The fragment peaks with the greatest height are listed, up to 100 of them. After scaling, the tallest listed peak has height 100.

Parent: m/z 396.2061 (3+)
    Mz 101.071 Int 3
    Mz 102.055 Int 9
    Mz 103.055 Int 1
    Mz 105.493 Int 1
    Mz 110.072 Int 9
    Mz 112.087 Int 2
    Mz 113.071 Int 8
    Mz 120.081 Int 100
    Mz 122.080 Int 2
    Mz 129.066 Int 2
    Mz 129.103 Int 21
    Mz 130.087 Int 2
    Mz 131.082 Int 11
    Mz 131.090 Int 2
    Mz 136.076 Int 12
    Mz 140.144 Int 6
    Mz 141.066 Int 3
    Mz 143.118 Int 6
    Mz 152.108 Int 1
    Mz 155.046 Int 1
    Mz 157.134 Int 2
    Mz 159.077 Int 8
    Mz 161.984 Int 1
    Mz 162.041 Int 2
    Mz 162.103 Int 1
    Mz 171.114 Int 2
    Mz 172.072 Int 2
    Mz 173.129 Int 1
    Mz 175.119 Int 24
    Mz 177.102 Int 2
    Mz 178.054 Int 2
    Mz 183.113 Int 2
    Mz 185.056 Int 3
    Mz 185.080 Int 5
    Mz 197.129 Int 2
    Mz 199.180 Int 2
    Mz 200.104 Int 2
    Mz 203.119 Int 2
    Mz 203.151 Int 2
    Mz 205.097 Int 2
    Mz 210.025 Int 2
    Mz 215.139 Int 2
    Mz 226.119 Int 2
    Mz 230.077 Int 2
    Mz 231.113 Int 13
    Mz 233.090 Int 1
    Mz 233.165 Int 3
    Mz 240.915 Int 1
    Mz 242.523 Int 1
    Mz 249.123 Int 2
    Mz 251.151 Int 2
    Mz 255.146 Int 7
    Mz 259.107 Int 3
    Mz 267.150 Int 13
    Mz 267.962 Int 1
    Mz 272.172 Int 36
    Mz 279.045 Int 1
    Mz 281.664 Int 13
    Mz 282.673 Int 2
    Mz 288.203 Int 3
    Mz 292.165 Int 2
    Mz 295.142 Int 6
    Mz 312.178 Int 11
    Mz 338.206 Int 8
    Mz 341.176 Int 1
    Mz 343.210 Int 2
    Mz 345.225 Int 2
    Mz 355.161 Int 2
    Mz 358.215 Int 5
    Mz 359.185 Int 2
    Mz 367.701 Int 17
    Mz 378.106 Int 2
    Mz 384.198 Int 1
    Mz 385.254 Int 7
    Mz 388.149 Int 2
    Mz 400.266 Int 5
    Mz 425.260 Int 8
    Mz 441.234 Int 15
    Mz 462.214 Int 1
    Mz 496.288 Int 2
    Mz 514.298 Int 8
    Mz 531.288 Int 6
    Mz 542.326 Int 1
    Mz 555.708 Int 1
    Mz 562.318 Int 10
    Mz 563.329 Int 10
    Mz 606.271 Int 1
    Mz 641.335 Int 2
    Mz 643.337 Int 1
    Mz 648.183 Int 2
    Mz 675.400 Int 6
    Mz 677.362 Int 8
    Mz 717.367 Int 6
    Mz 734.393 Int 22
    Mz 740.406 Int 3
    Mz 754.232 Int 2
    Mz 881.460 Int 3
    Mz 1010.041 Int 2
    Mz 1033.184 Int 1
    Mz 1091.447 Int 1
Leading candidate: GTFFGNYKPR, 99%
Chemical formula: C56H79N15O14
Calculated mass: 1185.5931 Da
Mass error: +2.8 ppm
Protein: Alcohol dehydrogenase (RchiOBHm_Chr6g0277321, A0A2P6PSG7)
Location: 320-329
Precursor neutral mass: 1185.596 Da
Peak assignments:
y1: 175.119
y2: 272.172
y3: 400.266
y4: 563.329
y6: 734.393
y6 2+: 367.701
y7: 881.460
y7 2+: 441.234
b2: 159.077
y2-NH3: 255.146
y6-NH3: 717.367
y6-NH3 2+: 359.185
b2-H2O: 141.066
b6-H2O: 606.271
a2: 131.082
internal GN: 172.072
internal FG-CO: 177.102
internal FG: 205.097
internal TF-H2O: 231.113
internal TF: 249.123
internal FF-CO: 267.150
internal YK: 292.165
internal FF: 295.142
imm(R-NH3): 112.087
imm(F): 120.081
imm(Y): 136.076

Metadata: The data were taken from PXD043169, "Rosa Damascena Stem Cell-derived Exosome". Sample origin: Rosa x damascena. The sample was digested using trypsin. The peptides were measured on Q Exactive.